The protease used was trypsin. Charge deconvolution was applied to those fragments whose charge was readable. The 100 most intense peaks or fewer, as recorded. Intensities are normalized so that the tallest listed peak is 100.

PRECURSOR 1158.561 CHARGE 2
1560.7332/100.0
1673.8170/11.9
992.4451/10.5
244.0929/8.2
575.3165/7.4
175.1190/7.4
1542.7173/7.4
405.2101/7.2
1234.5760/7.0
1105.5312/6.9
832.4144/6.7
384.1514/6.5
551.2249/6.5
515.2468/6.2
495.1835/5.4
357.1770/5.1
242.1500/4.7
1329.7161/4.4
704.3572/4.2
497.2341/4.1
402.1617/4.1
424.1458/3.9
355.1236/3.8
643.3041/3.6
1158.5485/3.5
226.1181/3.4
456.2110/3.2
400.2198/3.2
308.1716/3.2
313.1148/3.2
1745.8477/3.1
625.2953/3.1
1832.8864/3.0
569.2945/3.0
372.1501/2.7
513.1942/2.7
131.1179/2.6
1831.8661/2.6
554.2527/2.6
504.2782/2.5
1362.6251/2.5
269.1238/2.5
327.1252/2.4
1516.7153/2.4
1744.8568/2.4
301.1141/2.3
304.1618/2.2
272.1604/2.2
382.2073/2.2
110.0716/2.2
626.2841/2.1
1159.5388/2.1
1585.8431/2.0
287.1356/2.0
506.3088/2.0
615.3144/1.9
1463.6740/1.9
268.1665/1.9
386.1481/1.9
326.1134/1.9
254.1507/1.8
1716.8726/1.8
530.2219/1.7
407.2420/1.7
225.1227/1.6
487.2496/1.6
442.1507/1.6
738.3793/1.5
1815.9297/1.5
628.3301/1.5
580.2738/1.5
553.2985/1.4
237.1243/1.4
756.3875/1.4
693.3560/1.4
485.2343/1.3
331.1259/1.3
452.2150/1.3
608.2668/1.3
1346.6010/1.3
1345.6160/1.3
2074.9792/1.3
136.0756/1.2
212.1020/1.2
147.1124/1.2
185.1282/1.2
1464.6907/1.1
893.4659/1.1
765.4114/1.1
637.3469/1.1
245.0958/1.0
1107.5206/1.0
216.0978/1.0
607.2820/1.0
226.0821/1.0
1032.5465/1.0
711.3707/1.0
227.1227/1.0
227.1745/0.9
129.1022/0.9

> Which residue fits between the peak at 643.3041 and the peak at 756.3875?
Observed 113.0834, residue mass 113.0841, matched to leucine or isoleucine (L/I).

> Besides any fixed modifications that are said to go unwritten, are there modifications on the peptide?
Yes. Modification(s): carbamidomethylation on C14.

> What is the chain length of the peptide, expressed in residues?
Number of residues: 22.

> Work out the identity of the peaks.
y1+ = 175.1190 | AL internal = 185.1282 | GAS internal = 216.0978 | b2-NH3+ = 225.1227 | b2+ = 242.1500 | QD internal = 244.0929 | QD internal iso1 = 245.0958 | SAL-H2O internal = 254.1507 | SAL internal = 272.1604 | y2-NH3+ = 287.1356 | QDG internal = 301.1141 | y2+ = 304.1618 | DGAS internal = 331.1259 | b3+ = 357.1770 | QDGA internal = 372.1501 | y3+ = 405.2101 | PTQE internal = 456.2110 | b5+ = 485.2343 | y4-NH3+ = 487.2496 | y4+ = 504.2782 | b6-H2O+ = 554.2527 | PTQEI internal = 569.2945 | y5+ = 575.3165 | a7+ = 615.3144 | b7-H2O+ = 625.2953 | b7-NH3+ = 626.2841 | b7+ = 643.3041 | y6+ = 704.3572 | b8-H2O+ = 738.3793 | b8+ = 756.3875 | y8+ = 832.4144 | y9+ = 992.4451 | y10+ = 1105.5312 | y11+ = 1234.5760 | y12-NH3+ = 1345.6160 | y12+ = 1362.6251 | y13+ = 1463.6740 | y14-H2O+ = 1542.7173 | y14+ = 1560.7332 | y15+ = 1673.8170 | y16+ = 1744.8568 | y16+ iso1 = 1745.8477 | y20+ = 2074.9792

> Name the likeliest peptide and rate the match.
LQDGASALPTQEIC[+57.0215]GAEAVTER 99%